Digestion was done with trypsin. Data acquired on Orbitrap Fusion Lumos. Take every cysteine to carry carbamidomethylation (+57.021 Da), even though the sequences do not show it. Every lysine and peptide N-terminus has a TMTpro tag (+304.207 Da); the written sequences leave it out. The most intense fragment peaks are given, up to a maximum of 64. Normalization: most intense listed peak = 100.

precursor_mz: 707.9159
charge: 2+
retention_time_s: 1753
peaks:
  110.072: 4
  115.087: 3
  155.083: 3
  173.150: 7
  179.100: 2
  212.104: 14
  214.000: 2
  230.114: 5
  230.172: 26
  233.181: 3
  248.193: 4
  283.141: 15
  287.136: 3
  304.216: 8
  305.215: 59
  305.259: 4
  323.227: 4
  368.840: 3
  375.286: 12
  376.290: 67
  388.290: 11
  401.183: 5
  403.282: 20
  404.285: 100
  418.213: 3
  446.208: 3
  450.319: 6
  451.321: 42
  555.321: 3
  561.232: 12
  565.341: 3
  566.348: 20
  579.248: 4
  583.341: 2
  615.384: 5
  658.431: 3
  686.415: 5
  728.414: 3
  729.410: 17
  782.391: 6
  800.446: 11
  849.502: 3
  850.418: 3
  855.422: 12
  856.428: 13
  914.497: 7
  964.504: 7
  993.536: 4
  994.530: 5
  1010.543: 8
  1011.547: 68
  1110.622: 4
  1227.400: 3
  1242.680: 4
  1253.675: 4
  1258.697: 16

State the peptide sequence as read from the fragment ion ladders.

With a charge of 2+, the precursor at m/z 707.9159 amounts to 1413.817 Da as a neutral molecule.

y series | from C-terminus | start H2O + H+ (19.018):
y1 451.321: +432.303 = K(+304.21)
y2 566.348: +115.027 = D
y3 729.410: +163.062 = Y
y4 800.446: +71.036 = A
y5 914.497: +114.051 = N
y6 1011.547: +97.050 = P
Gap between the last y ion and the whole peptide (MH+): 403.28 = V with the terminal +304.21

b series (read from the N-terminus; start 1.007, a proton):
b1 404.285: +403.278 = V with the terminal +304.21
b3 615.384: +211.099 = a gap that could be N + P
b4 686.415: +71.031 = A
b6 964.504: +278.089 = a gap that could be D + Y, or F + M, or M + M(+15.99)
What is left from the last b ion to MH+ less water: 432.31 = K(+304.21)

The spectrum is assigned to VPNAYDK, calculated mass 1413.811 Da.

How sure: 99%
Peak annotations: b(1) at 404.285 | y(6) at 1011.547 | a(1) at 376.290 | whole tag at 305.215 | y(1) at 451.321 | y(2) at 566.348 | y(3) at 729.410 | PNA internal at 283.141 | PN internal at 212.104 | PNAYD internal at 561.232 | y(4) at 800.446 | b(6) at 964.504 | y(5) at 914.497 | b(3) at 615.384 | y(6)-NH3 at 994.530 | b(4) at 686.415 | y(6)-H2O at 993.536 | PNAY internal at 446.208